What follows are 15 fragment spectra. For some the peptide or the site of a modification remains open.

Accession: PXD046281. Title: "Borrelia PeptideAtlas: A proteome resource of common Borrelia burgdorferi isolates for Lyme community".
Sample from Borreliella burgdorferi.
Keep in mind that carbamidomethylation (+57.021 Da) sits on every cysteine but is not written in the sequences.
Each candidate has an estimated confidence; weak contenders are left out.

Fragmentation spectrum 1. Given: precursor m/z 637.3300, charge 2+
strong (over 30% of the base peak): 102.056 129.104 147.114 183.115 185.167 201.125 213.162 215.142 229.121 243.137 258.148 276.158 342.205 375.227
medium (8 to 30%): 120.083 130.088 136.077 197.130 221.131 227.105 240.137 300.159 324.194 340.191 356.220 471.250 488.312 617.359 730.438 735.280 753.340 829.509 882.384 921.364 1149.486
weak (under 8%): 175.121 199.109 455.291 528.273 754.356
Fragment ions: none
First choice: none found
Observed mass: 1272.645 Da

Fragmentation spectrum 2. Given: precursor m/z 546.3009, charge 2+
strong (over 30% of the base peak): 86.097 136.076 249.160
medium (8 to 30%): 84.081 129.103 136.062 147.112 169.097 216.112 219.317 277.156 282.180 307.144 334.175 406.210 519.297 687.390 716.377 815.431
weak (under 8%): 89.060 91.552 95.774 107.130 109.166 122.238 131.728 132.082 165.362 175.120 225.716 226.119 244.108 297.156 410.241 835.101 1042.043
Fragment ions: {"y1": 147.112, "y2": 307.144, "y3": 406.210, "y4": 519.297, "y6": 687.390, "y8": 815.431, "b2": 277.156, "b3": 334.175, "y1-H2O": 129.103, "a2": 249.160, "AP internal": 169.097, "GAP internal": 226.119, "PAI internal": 282.180, "GAPA internal": 297.156, "imm K-NH3": 84.081, "imm L/I": 86.097, "imm Y": 136.076}
First choice: YIGAPAIVCK
Probability correct: 0.99
Alternatives: none in contention
Modified residues: only the fixed ones | Elemental formula: C50H82N12O13S | Calculated monoisotopic mass: 1090.5845 Da | Bond coverage: 7 of 9 | Observed mass: 1090.587 Da | Stretches of unproven order: Y1-I2, P5-A6

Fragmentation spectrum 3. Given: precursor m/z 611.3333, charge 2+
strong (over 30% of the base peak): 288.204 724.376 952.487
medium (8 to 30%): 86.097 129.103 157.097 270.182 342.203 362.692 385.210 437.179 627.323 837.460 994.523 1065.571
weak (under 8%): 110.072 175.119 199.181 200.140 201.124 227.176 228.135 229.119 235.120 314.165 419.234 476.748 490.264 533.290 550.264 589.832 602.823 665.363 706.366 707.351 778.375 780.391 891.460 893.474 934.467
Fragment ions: {"y1": 175.119, "y2": 288.204, "y4": 490.264, "y5": 627.323, "y5 2+": 314.165, "y6": 724.376, "y6 2+": 362.692, "y7": 837.460, "y7 2+": 419.234, "y8": 952.487, "y8 2+": 476.748, "y9": 1065.571, "y9 2+": 533.290, "y6-H2O": 706.366, "y6-NH3": 707.351, "LD-CO internal": 201.124, "LD internal": 229.119, "PH internal": 235.120, "LDL internal": 342.203, "PHSD internal": 437.179, "PHSDL internal": 550.264, "imm L/I": 86.097, "imm H": 110.072}
First choice: (ac)-ILDLPHSDLR via the M+1 peak
Probability correct: 0.90
Alternatives: none in contention
Modified residues: acetylation on the N-terminus | Elemental formula: C54H89N15O17 | Calculated monoisotopic mass: 1219.6561 Da | Bond coverage: 8 of 9 | Observed mass: 1220.652 Da (M+1 peak) | Stretches of unproven order: S7-D8

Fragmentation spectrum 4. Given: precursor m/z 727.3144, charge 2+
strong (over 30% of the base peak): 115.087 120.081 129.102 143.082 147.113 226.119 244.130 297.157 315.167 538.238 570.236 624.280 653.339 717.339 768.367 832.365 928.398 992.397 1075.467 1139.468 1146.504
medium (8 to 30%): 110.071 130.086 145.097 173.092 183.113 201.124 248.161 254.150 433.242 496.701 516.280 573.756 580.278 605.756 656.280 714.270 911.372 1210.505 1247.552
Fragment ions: none
First choice: no reliable match
Observed mass: 1452.614 Da

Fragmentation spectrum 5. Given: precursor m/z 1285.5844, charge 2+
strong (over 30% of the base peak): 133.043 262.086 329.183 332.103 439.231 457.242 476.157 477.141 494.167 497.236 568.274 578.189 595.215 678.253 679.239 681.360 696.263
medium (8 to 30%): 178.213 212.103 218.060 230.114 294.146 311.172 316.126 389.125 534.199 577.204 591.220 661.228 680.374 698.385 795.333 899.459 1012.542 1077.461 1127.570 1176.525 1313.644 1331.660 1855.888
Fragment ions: none
First choice: unassigned
Observed mass: 2569.154 Da

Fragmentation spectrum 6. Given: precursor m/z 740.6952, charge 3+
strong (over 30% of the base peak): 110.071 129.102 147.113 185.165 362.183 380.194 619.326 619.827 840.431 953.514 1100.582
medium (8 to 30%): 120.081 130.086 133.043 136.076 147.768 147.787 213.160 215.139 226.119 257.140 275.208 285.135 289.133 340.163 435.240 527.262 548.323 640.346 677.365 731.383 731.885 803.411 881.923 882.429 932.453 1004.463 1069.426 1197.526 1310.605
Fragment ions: none
First choice: no reliable match
Observed mass: 2219.064 Da

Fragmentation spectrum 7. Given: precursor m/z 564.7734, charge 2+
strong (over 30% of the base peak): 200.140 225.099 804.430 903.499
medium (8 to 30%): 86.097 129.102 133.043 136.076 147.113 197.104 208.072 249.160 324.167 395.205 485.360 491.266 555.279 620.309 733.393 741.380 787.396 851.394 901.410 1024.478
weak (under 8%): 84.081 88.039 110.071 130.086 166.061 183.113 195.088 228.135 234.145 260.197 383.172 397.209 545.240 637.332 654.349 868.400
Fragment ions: {"y1": 147.113, "y2": 234.145, "y3": 397.209, "y5": 555.279, "y6": 654.349, "y7": 741.380, "y8": 901.410, "b2": 228.135, "y1-H2O": 129.102, "y1-NH3": 130.086, "a2": 200.140, "imm K-NH3": 84.081, "imm L/I": 86.097, "imm C(cam)": 133.043, "imm Y": 136.076}
First choice: NLCSVGTYSK
Probability correct: 0.99
Alternatives: none in contention
Modified residues: only the fixed ones | Elemental formula: C47H77N13O17S | Calculated monoisotopic mass: 1127.5281 Da | Bond coverage: 7 of 9 | Observed mass: 1127.532 Da | Stretches of unproven order: N1-L2, G6-T7

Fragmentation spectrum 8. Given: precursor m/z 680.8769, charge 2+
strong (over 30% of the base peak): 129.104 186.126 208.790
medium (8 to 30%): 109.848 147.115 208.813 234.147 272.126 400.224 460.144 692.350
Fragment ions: none
First choice: not identified
Observed mass: 1359.739 Da

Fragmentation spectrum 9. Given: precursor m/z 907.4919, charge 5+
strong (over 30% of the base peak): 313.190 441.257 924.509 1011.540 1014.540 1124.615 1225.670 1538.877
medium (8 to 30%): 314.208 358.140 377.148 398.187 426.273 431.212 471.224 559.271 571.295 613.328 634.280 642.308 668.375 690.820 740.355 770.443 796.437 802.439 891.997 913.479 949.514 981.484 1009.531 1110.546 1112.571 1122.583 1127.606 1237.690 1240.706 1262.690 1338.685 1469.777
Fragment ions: none
First choice: unknown
Observed mass: 4532.423 Da

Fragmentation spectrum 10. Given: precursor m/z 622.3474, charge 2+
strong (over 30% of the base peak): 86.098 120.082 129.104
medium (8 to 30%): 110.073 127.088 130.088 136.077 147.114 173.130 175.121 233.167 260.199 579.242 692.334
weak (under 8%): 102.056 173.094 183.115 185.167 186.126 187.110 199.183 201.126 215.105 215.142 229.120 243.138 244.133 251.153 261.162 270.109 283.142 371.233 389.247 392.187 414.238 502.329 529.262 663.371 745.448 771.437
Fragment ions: none
First choice: no peptide assigned
Observed mass: 1242.680 Da

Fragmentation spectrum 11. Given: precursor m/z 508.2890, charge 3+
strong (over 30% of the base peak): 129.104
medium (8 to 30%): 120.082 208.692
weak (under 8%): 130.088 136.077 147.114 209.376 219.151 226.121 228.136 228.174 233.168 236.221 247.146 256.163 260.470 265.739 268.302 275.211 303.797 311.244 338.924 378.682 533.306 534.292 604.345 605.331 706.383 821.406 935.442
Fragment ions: none
First choice: unassigned
Observed mass: 1521.845 Da

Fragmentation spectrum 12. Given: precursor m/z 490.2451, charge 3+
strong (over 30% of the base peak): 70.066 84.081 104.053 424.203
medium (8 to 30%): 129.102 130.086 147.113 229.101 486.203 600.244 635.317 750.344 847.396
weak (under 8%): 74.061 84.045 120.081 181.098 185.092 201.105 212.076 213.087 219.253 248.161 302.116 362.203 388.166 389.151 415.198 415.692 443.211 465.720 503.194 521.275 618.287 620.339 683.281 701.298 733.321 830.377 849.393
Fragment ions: none
First choice: not identified
Observed mass: 1467.713 Da

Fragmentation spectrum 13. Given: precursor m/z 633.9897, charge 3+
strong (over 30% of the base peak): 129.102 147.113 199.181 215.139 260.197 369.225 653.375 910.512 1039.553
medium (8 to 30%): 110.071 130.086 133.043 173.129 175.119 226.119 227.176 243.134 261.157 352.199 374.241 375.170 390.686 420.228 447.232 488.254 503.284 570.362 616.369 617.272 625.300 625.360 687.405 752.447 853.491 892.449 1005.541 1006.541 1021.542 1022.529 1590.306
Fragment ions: none
First choice: no reliable match
Observed mass: 1898.947 Da

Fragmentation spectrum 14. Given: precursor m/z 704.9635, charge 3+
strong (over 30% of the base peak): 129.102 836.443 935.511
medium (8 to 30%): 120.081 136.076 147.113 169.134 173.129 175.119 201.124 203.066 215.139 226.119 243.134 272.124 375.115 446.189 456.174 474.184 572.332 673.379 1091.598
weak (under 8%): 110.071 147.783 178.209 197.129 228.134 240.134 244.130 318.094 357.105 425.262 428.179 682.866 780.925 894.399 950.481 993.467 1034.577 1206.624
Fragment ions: {"y1": 175.119, "y3": 425.262, "y4": 572.332, "y5": 673.379, "y6": 836.443, "y7": 935.511, "y8": 1034.577, "y9": 1091.598, "y10": 1206.624, "DGV internal": 272.124, "imm H": 110.071, "imm F": 120.081, "imm Y": 136.076}
First choice: (ac)-S(ph)WDIS(ph)DDGVVYTFHLR via the M+1 peak
Probability correct: 0.90
Alternatives: none in contention
Modified residues: acetylation on the N-terminus, phosphorylation on S1 and phosphorylation on S5 | Elemental formula: C89H128N22O34P2 | Calculated monoisotopic mass: 2110.8439 Da | Bond coverage: 9 of 15 | Observed mass: 2111.869 Da (M+1 peak) | Stretches of unproven order: S1-D6, H14-L15

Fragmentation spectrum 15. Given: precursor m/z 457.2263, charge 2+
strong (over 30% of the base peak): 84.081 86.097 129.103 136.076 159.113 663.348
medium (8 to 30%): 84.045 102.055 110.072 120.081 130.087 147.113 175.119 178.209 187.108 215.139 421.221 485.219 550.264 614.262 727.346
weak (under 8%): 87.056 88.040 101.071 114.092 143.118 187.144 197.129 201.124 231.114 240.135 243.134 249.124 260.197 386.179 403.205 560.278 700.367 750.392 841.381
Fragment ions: {"y1": 175.119, "y3": 485.219, "y4": 614.262, "y5": 727.346, "b2": 187.108, "y3-CH4SO": 421.221, "y4-CH4SO": 550.264, "y5-CH4SO": 663.348, "a2": 159.113, "IE-CO internal": 215.139, "IE internal": 243.134, "imm E-H2O": 84.045, "imm L/I": 86.097, "imm E": 102.055, "imm Y": 136.076}
First choice: SVIEYM(ox)R
Probability correct: 0.99
Alternatives: none in contention
Modified residues: oxidation on M6 | Elemental formula: C39H64N10O13S | Calculated monoisotopic mass: 912.4375 Da | Bond coverage: 4 of 6 | Observed mass: 912.438 Da | Stretches of unproven order: S1-V2, Y5-M6